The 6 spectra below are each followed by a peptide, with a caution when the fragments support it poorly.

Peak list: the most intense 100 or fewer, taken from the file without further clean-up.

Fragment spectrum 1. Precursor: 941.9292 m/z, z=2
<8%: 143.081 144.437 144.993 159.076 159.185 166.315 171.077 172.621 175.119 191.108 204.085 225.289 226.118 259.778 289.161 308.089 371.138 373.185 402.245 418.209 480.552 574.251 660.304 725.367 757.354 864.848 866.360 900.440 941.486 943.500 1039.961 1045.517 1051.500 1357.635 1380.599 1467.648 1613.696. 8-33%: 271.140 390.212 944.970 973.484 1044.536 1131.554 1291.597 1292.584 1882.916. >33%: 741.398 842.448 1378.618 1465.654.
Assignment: VGNFSSC[Carbamidomethyl]SAMTPQNLNR
Confidence in the match: 99%
Theoretical neutral mass: 1881.8462 Da | Cleavages seen: 12 of 16 | Protein match: Keratin, type II cuticular Hb4 (KRT84, Q9NSB2) | Organism: Homo sapiens
Marked peaks:
mz,ion
175.119,y1 +R
289.161,y2 +N
402.245,y3 +L
741.398,y6 +PQN
842.448,y7 +T
973.484,y8 +M
1044.536,y9 +A
1131.554,y10 +S
1291.597,y11 +C[Carbamidomethyl]
1378.618,y12 +S
1465.654,y13 +S
271.140,b3 +VGN
418.209,b4 +F
390.212,a4
159.076,internal SA
226.118,internal PQ

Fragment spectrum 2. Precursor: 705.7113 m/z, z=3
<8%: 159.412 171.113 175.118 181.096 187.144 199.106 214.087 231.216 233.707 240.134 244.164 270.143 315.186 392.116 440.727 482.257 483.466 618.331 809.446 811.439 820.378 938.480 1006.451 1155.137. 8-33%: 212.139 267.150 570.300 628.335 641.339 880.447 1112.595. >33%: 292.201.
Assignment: TRELHKDIEILSQTFER
Confidence in the match: 60%
Close rivals: other (40%)
Marked peaks:
mz,ion
175.118,y1 +R
880.447,b7
440.727,b7++
618.331,b10++ +IEI

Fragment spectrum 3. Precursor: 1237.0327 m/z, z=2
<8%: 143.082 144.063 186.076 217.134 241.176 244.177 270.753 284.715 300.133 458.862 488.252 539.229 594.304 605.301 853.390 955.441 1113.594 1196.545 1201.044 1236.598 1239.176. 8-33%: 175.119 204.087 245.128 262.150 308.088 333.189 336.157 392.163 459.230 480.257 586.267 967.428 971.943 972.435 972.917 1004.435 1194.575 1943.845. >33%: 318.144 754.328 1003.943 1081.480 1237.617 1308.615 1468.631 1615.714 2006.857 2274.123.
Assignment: FSTMPFM[Oxidation]FC[Carbamidomethyl]NINNVC[Carbamidomethyl]NFASR
Confidence in the match: 99%
Theoretical neutral mass: 2472.0483 Da | Cleavages seen: 15 of 19 | Protein match: Collagen alpha-5(IV) chain (COL4A5, P29400) | Organism: Homo sapiens
Marked peaks:
mz,ion
175.119,y1 +R
262.150,y2 +S
333.189,y3 +A
480.257,y4 +F
594.304,y5 +N
754.328,y6 +C[Carbamidomethyl]
853.390,y7 +V
967.428,y8 +N
1081.480,y9 +N
1194.575,y10 +I
1308.615,y11 +N
1468.631,y12 +C[Carbamidomethyl]
1615.714,y13 +F
2006.857,y16 +PFM[Oxidation]
1003.943,y16++
336.157,b3 +FST
245.128,y2-NH3
971.943,y16-CH4SO++
318.144,b3-H2O
392.163,internal PFM[Oxidation]

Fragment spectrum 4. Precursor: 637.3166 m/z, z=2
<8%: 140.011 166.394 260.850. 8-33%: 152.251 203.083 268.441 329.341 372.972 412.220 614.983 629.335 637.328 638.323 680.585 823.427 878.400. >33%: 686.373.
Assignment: AMTFHGHGFLR
Confidence in the match: 90%
Theoretical neutral mass: 1272.6186 Da | Cleavages seen: 3 of 10 | Protein match: Laminin subunit alpha-5 (LAMA5, O15230) | Organism: Homo sapiens
Marked peaks:
mz,ion
686.373,y6
823.427,y7 +H
412.220,y7++
203.083,b2 +AM

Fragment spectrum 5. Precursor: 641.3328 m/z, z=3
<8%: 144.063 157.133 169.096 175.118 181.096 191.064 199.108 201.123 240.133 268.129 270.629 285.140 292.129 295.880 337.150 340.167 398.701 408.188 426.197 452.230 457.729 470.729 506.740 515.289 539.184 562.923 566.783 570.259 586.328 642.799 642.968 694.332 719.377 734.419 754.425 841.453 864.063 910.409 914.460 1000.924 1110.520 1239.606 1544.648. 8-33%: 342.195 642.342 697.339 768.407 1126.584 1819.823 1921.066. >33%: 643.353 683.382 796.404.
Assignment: RGPGNSQVPTSSAPAATPAR
Confidence in the match: 90%
Theoretical neutral mass: 1920.9766 Da | Cleavages seen: 9 of 19 | Protein match: Dendrin (DDN, O94850) | Organism: Homo sapiens
Marked peaks:
mz,ion
175.118,y1 +R
515.289,y5
586.328,y6 +A
683.382,y7 +P
342.195,y7++
754.425,y8 +A
841.453,y9 +S
1126.584,y12 +PTS
285.140,b6++
697.339,b7 +Q
796.404,b8 +V
398.701,b8++
1239.606,b13
340.167,b7-H2O++
768.407,a8
169.096,internal AP
181.096,internal PT-H2O
199.108,internal PT
240.133,internal APA

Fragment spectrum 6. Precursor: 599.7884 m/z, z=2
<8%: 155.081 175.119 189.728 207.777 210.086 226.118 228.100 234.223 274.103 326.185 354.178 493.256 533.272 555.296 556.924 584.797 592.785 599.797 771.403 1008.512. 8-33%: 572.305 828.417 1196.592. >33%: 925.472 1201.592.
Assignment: DGTPGAQPSSGPK
Confidence in the match: 90%
Theoretical neutral mass: 1197.5626 Da | Cleavages seen: 4 of 12 | Protein match: KN motif and ankyrin repeat domain-containing protein 3 (KANK3, Q6NY19) | Organism: Homo sapiens
Marked peaks:
mz,ion
572.305,y6
771.403,y8 +AQ
828.417,y9 +G
925.472,y10 +P
274.103,b3 +DGT
1008.512,y11-H2O
533.272,y12-H2O++
155.081,internal PG
226.118,internal QP
354.178,internal PGAQ

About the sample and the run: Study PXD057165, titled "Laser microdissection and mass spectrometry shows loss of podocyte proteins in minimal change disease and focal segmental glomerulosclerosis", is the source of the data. Sample origin: Homo sapiens. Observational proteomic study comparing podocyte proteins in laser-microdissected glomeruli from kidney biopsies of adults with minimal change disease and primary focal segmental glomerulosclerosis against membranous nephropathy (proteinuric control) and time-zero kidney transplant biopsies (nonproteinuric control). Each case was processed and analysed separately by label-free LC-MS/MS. Protein cleavage by trypsin. Acquired on Q Exactive.